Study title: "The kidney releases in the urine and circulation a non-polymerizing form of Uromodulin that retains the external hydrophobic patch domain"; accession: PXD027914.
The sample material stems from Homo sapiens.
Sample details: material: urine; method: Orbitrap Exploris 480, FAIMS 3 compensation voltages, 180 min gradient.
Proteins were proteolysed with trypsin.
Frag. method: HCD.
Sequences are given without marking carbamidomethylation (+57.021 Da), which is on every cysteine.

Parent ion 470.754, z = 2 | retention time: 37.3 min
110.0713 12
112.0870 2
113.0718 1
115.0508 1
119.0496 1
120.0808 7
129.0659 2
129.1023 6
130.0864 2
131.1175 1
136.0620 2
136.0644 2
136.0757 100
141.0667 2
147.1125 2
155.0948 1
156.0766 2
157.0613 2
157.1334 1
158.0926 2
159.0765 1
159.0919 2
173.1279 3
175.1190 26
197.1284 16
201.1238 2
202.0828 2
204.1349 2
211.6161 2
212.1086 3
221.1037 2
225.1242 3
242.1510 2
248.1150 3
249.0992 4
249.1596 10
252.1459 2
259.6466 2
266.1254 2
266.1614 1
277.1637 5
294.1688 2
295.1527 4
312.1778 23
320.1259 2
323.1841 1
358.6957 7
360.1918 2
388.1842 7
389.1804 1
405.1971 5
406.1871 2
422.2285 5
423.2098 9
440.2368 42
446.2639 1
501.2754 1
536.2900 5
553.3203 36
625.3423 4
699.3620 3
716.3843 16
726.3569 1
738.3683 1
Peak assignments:
y1	175.1190
y2	312.1778
y3	440.2368
y4	553.3203
y4²⁺	277.1637
y5	716.3843
y5²⁺	358.6957
b2	225.1242
b3	388.1842
b4	501.2754
y1-NH3	158.0926
y2-H2O	294.1688
y2-NH3	295.1527
y3-H2O	422.2285
y3-NH3	423.2098
y4-NH3	536.2900
y5-NH3	699.3620
a2	197.1284
a3	360.1918
int LQ	242.1510
int QH	266.1254
H immonium	110.0713
R-NH3 immonium	112.0870
Y immonium	136.0757
Proposed peptide: (pyro)-QLYLQHR (99%)
Molecular formula: C43H65N13O11
Monoisotopic mass: 939.4927 Da
Share of listed intensity explained: 78%
Bonds covered: 5 of 6
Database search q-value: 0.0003
Protein: Alpha-N-acetylglucosaminidase (NAGLU, P54802)
Order not shown by the fragments: Q1-L2